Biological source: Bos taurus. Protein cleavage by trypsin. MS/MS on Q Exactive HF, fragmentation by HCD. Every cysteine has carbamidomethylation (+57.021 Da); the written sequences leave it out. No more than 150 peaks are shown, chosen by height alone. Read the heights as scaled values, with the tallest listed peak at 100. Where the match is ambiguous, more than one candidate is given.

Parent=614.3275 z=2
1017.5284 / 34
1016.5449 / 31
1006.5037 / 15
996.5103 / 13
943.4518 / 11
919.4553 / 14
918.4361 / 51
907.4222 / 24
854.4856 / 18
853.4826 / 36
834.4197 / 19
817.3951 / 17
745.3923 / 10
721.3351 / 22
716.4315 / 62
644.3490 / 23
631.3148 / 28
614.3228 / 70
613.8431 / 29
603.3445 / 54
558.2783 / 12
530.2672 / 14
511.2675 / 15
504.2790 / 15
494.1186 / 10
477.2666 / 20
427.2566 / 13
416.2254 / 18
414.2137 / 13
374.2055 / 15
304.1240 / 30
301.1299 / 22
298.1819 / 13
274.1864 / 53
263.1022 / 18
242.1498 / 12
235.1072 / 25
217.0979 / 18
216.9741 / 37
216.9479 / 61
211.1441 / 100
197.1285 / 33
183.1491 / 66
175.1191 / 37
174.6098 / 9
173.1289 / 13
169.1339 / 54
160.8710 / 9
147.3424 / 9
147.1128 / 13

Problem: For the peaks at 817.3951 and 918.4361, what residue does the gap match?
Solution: The difference is 101.0410, which corresponds to threonine (T), residue mass 101.0477.

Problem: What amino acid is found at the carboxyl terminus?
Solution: R (arginine).

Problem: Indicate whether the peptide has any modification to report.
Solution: No modification to report.

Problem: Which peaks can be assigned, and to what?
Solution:
  175.1191 y1
  416.2254 y4
  530.2672 y5
  631.3148 y6
  817.3951 y7
  918.4361 y8
  211.1441 b2
  996.5103 b9
  183.1491 a2

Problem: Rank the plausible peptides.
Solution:
- IPVTWTNPSGR: very strong, 99%

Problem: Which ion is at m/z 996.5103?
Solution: Assignment for m/z 996.5103: b9, i.e. the first 9 residues (IPVTWTNPS), charge 1+.